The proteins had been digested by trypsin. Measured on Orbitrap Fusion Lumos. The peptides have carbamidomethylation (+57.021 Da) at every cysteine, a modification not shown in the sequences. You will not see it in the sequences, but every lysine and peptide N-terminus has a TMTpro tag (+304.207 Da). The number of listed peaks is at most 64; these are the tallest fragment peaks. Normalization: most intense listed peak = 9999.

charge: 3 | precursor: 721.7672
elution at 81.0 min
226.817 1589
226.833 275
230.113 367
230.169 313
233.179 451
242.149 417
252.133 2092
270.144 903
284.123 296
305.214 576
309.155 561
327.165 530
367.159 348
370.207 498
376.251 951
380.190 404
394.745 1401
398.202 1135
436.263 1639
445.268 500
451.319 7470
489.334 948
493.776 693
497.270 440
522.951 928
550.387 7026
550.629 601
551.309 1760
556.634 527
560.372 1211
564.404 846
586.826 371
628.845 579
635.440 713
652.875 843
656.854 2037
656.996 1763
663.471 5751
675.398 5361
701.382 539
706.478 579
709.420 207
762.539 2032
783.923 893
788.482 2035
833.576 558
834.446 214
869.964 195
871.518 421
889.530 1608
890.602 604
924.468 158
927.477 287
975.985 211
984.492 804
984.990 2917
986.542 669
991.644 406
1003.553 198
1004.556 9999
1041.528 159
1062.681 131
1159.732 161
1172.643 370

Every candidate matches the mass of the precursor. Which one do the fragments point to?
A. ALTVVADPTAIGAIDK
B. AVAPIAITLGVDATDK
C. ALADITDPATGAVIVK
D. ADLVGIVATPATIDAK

Candidate C. The b and y ions that match come to 4 for A, 2 for B, 17 for C and 2 for D.

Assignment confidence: very high, 99%
What each peak is:
int ATG 230.113
int PAT-H2O 252.133
int PAT 270.144
int DPA 284.123
cleaved tag 305.214
int PATG 327.165
b1+ 376.251
int PATGA 398.202
y1+ 451.319
b2+ 489.334
int PATGAV 497.270
y2+ 550.387
b3+ 560.372
y3+ 663.471
b4+ 675.398
y4+ 762.539
b5+ 788.482
y5+ 833.576
b6-H2O+ 871.518
b6+ 889.530
y6+ 890.602
b7-H2O+ 986.542
y7+ 991.644
b7+ 1004.556
y8+ 1062.681
y9+ 1159.732
b9+ 1172.643